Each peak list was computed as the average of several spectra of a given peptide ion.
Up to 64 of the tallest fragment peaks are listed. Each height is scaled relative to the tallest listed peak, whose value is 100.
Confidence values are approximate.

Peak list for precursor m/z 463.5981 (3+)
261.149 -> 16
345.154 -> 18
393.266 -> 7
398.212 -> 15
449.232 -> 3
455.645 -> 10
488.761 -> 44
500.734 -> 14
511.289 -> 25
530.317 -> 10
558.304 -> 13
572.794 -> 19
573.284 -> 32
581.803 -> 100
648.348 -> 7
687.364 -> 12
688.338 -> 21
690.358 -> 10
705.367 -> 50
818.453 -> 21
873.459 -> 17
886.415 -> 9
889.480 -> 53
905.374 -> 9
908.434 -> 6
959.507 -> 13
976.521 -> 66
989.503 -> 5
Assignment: IIWSALGHLHNK (confident)
Modifications: none | Chemical formula: C65H101N19O15 | Calculated mass: 1387.7725 Da | Explained intensity: 80% | Bonds covered: 9 of 11 | Order not fixed by the main ion series: N11-K12
Peak assignments:
261.15 → y(2)+
345.15 → WSA internal
398.21 → y(3)+
488.76 → y(9)++
511.29 → y(4)+
572.79 → y(10)-H2O++
573.28 → y(10)-NH3++
581.80 → y(10)++
648.35 → y(5)+
688.34 → y(6)-NH3+
705.37 → y(6)+
818.45 → y(7)+
889.48 → y(8)+
959.51 → y(9)-NH3+
976.52 → y(9)+

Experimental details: In terms of species, the sample is from Zea mays. Fragmented using CID.